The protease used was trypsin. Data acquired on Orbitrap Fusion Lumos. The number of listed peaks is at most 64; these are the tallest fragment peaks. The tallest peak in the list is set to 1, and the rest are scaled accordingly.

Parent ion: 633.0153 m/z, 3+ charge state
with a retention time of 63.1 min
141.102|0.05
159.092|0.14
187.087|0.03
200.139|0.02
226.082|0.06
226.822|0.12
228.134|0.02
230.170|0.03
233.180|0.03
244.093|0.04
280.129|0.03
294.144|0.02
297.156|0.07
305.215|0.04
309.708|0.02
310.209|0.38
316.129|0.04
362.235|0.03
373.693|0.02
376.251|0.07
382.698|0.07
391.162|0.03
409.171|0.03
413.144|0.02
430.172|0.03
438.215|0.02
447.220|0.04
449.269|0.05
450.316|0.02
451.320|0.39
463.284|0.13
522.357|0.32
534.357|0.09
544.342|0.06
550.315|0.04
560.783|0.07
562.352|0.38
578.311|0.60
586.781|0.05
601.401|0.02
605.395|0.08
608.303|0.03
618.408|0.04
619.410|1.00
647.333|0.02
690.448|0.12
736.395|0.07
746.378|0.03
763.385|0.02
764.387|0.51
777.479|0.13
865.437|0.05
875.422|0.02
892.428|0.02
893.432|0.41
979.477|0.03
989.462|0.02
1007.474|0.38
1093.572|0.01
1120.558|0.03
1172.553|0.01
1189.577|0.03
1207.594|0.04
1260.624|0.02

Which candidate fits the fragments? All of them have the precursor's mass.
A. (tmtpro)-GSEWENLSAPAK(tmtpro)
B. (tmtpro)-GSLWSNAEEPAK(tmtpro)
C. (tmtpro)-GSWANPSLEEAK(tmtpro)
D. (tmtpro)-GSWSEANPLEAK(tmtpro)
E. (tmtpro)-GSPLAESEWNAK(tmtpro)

Candidate A.

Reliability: 99%
Assigned peaks: [(619.41, "y_3"), (578.31, "b_3"), (764.39, "b_4"), (893.43, "b_5"), (451.32, "y_1"), (310.21, "y_3^2"), (1007.47, "b_6"), (522.36, "y_2"), (159.09, "imm(W)"), (777.48, "y_5"), (690.45, "y_4"), (736.40, "a_4"), (226.08, "internal EN-18"), (449.27, "b_2"), (865.44, "a_5"), (244.09, "internal EN"), (550.32, "a_3"), (1207.59, "b_8"), (316.13, "internal EW"), (305.22, "cleaved tag"), (979.48, "a_6"), (1189.58, "b_8-18"), (1120.56, "b_7"), (362.24, "b_1"), (746.38, "b_4-18"), (430.17, "internal WEN"), (200.14, "internal NL-28"), (601.40, "y_3-18"), (228.13, "internal NL"), (875.42, "b_5-18"), (1260.62, "b_9-18"), (989.46, "b_6-18")]